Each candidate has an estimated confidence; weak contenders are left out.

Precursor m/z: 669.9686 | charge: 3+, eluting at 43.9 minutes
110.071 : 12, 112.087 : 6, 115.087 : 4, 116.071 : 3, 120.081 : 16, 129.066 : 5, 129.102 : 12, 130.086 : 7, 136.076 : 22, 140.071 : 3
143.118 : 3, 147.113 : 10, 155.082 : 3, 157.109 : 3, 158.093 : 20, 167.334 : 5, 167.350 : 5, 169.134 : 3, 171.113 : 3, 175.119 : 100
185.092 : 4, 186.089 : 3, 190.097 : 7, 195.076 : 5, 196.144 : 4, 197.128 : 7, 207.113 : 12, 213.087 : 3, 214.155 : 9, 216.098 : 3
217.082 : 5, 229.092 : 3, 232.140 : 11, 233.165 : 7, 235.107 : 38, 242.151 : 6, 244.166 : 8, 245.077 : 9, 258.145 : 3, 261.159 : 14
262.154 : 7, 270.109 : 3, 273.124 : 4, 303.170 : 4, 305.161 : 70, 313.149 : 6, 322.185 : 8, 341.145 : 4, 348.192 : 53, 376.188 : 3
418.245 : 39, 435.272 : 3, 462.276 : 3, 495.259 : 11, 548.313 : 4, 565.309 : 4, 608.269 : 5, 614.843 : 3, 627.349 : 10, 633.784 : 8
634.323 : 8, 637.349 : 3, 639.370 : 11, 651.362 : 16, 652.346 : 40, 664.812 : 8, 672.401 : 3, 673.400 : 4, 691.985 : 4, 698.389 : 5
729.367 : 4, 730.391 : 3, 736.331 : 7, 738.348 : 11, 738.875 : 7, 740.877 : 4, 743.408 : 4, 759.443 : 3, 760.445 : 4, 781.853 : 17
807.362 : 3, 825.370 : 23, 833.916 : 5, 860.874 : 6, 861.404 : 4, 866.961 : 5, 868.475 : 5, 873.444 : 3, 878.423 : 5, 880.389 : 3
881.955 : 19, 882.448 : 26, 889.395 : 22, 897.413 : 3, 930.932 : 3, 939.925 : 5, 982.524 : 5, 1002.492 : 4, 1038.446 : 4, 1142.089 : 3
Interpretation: ETGASSFLC[Carbamidomethyl]RYPEYDGR (0.99)
Modified residues: carbamidomethylation on C9
Calculated mass: 2006.8792 Da
Mass error: +2.4 ppm
Explained intensity: 36%
Precursor neutral mass: 2006.884 Da
Order not shown by the fragments: G3-A4, C9-Y11, P12-D15
What each peak is:
175.119	y1+
232.140	y2+
736.331	y6+
608.269	y9++
664.812	y10++
738.348	y11++
781.853	y12++
825.370	y13++
889.395	y15++
939.925	y16++
157.109	y1-H2O+
158.093	y1-NH3+
1038.446	y8-NH3+
880.389	y15-H2O++
930.932	y16-H2O++
213.087	b2-H2O+
270.109	b3-H2O+
341.145	b4-H2O+
216.098	internal GAS
348.192	internal SFL
112.087	immonium R-NH3
120.081	immonium F
136.076	immonium Y

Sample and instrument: Organisms in this study: Homo sapiens and Mus musculus. Sample conditions: strain: C57BL/6; material: cerebellum; genotype: Sacs knockout; extract: whole tissue lysate (8 M urea); method: Orbitrap Exploris 480. Protein digestion was performed with trypsin. Acquired with HCD fragmentation.